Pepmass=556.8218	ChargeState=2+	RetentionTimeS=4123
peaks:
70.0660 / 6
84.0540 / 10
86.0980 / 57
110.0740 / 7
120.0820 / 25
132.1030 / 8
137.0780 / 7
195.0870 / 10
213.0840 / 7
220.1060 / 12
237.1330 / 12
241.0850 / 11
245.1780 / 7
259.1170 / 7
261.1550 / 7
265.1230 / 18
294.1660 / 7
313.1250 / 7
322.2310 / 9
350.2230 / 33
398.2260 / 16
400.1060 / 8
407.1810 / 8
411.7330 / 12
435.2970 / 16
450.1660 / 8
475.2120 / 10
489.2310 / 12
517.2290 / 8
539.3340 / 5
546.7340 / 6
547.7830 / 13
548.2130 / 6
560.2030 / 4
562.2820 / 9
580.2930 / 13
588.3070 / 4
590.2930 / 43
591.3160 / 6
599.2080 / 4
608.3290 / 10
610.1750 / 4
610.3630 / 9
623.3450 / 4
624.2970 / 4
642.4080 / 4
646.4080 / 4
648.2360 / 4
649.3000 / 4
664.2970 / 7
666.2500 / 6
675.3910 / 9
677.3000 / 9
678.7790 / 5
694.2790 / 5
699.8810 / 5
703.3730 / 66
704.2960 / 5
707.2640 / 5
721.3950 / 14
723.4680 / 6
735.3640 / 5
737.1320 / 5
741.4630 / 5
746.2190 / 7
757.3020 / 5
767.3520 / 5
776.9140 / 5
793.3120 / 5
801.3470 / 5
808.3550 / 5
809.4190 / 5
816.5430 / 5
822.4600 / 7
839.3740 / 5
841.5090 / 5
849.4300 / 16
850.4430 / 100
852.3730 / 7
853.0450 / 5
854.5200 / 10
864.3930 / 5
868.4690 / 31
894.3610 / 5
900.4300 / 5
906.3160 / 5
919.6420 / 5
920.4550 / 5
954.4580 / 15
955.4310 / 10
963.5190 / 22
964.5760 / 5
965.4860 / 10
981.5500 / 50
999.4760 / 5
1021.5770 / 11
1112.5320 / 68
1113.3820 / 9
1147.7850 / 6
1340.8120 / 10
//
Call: EELVHIFLL [high]
PTMs: none
Mass error: +1.2 ppm
Explained intensity: 39%
Bond coverage: 5 of 8
Protein match: DNA repair protein complementing XP-C cells (XPC, Q01831)
Observed mass: 1111.629 Da
Order not fixed by the main ion series: E1-L3, H5-I6
Assigned peaks: 850.4430 b7-H2O, 703.3730 b6-H2O, 86.0980 Imm-L/I, 981.5500 b8, 590.2930 b5-H2O, 350.2230 internal LVH, 868.4690 b7, 120.0820 Imm-F, 721.3950 b6, 241.0850 b2-H2O, 132.1030 y1, 110.0740 Imm-H, 741.4630 y6, 642.4080 y5

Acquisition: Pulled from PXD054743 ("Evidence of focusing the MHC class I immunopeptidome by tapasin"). Species of origin: Homo sapiens. The sample: strain: LCL 721.220; material: B-lymphoblast cell line; genotype: HLA-B*44:05 with tapasin; extract: MHC class I immunoaffinity purified peptides, acid eluted; fraction: 1. These are peptides measured without any protease digest. Which instrument? TripleTOF 5600.